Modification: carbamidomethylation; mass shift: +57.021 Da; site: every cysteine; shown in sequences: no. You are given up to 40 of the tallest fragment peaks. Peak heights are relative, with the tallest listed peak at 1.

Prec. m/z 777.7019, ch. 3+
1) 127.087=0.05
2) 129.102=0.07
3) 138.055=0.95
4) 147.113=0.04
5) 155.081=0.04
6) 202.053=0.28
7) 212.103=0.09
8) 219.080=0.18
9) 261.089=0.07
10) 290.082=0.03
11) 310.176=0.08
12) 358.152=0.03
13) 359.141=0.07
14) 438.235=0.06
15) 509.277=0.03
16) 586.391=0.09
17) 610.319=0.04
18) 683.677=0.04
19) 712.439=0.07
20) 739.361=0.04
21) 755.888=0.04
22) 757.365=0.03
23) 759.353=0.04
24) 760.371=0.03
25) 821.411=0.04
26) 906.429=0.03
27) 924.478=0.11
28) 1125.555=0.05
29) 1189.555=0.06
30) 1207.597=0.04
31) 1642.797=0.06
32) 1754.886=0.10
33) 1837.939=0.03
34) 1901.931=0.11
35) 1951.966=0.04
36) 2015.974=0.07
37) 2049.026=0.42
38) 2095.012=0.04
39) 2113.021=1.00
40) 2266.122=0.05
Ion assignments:
- y1 +K, 147.113
- y2 +Y, 310.176
- y4 +GA, 438.235
- y5 +A, 509.277
- y6 +T, 610.319
- y7 +E, 739.361
- y9 +GK, 924.478
- y12 +PAD, 1207.597
- y14^2 +FR, 755.888
- y15^2 +M, 821.411
- y16 +L, 1754.886
- y17 +M[Oxidation], 1901.931
- y18 +N, 2015.974
- y19 +P, 2113.021
- b2 +AM[Oxidation], 219.080
- y1-18, 129.102
- y17-64, 1837.939
- y18-64, 1951.966
- y19-64, 2049.026
- y19-18, 2095.012
- b2-64, 155.081
- internal-PN, 212.103
- internal-M[Oxidation]PN, 359.141
Top hit: AM[Oxidation]PNM[Oxidation]LMFRPADGKETAGAYK
Confidence: 0.95
Could also be: none found
Elemental formula: C100H159N27O31S3
Calculated mass: 2330.0857 Da
From protein: transketolase (LOC100837200, I1H1V5)
Residues: 563-583
Organism: Brachypodium distachyon
Measured neutral mass: 2330.084 Da
Residues the ladder does not order: A1-M2, F8-R9, P10-D12, G13-K14, G18-A19

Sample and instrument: Organism(s): Brachypodium distachyon. Conditions of this sample: material: leaf; health: healthy; extract: co-immunoprecipitation eluate, in-gel trypsin digest. Peptides were produced with trypsin as the protease. Acquisition was done on Q Exactive HF. Fragments with a clear isotope pattern were recalculated as singly charged ions.